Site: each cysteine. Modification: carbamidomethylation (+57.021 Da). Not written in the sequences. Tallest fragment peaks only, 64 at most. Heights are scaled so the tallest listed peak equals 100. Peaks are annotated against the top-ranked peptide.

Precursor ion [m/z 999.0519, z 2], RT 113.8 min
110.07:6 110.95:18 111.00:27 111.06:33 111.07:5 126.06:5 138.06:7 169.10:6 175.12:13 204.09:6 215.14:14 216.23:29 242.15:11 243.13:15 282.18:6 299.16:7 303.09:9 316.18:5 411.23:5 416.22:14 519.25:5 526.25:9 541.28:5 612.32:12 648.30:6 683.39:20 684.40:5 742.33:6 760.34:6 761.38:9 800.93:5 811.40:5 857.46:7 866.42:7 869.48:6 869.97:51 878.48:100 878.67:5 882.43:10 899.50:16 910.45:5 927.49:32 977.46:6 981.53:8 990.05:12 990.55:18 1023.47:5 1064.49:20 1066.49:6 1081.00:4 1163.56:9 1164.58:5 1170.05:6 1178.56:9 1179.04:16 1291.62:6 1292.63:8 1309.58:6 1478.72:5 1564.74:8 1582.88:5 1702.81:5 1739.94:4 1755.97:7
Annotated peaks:
175.12: y(1)
416.22: y(4)
1755.97: y(16)
878.48: y(16)²⁺
242.15: b(2)
927.49: b(8)
869.48: y(16)-H2O²⁺
869.97: y(16)-NH3²⁺
910.45: b(8)-NH3
899.50: a(8)
990.05: precursor-H2O²⁺
990.55: precursor-NH3²⁺
Rank 1: LQPPLSQYSVQALRPGSR
Match confidence: 60%
Alternatives: none close
Observed mass: 1996.089 Da
Another precursor seems to contribute: IEESAETPALEDSSSSPVDSQQHSWQVSTDIENTER, charge 4, m/z 997.95; its peaks: b(2) 243.13, y(4) 519.25, y(5) 648.30, y(6) 761.38, y(9) 1064.49, y(10) 1163.56, y(11) 1291.62, y(13) 1564.74

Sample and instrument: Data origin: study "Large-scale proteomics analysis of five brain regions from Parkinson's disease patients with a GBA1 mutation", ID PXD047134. The sample was prepared from Homo sapiens. Conditions of this sample: material: brain tissue; clinical group: idiopathic Parkinson's disease. Cleaved with trypsin. Acquired on Q Exactive HF with HCD.